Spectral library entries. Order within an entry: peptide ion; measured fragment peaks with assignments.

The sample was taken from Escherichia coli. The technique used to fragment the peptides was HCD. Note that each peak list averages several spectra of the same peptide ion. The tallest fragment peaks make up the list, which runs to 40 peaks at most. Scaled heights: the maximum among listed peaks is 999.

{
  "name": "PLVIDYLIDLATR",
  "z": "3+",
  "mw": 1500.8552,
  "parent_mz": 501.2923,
  "masses": [120.080,129.102,133.086,136.076,140.999,143.118,147.112,171.113,175.119,201.122,211.144,289.608,304.245,310.212,347.203,355.115,423.292,457.242,460.286,484.246,520.309,538.322,575.316,671.361,687.615,688.397,692.268,701.387],
  "heights": [375,165,114,406,121,158,134,102,366,187,301,103,134,213,327,104,119,107,535,146,153,316,999,106,114,473,150,184],
  "assignment": ["","","","imm. Y","","","","","y1","","b2","","","b3","y3","","b4","","y4","","b5-H2O","b5","y5","","","y6","","b6"]
}
Probability: 99%